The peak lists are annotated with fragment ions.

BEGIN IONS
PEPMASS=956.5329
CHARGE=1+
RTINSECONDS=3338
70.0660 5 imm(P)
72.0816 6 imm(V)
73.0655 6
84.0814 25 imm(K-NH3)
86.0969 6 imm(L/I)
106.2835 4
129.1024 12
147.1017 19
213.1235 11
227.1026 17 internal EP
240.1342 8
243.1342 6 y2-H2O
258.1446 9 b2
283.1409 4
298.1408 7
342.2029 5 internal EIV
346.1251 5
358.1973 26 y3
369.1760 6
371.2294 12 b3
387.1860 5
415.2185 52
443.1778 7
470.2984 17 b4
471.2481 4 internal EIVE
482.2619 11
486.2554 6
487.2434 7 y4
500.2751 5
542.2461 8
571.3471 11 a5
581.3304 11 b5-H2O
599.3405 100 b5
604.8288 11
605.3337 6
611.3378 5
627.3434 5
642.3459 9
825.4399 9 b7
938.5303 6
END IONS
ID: KEIVEPEL, 99%
Mods: none
Calculated mass: 955.5226 Da
Precursor mass error: +3.1 ppm
Matched intensity: 56%
Backbone bonds with an ion: 5 of 7
Source protein: Cytoskeleton-associated protein 5 (CKAP5, Q14008)
Residues whose order the peaks leave open: K1-E2, P6-E7
Further peaks fit a co-eluting peptide: TEDPVPEAV/1 at m/z 956.46, with b3 346.1251, y4 415.2185, b4 443.1778, b5 542.2461, y6 611.3378

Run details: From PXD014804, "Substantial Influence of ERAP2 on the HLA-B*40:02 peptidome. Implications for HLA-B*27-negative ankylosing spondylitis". Sample source (organism): Homo sapiens. Sample details: strain: HMy2.C1R transfected with HLA-B*40:02; material: B lymphoblastoid cells; extract: HLA class I-bound peptides (W6/32 immunoaffinity, acid elution). The peptides went into the measurement without being digested by a protease. Note that the data were acquired on Q Exactive with HCD fragmentation.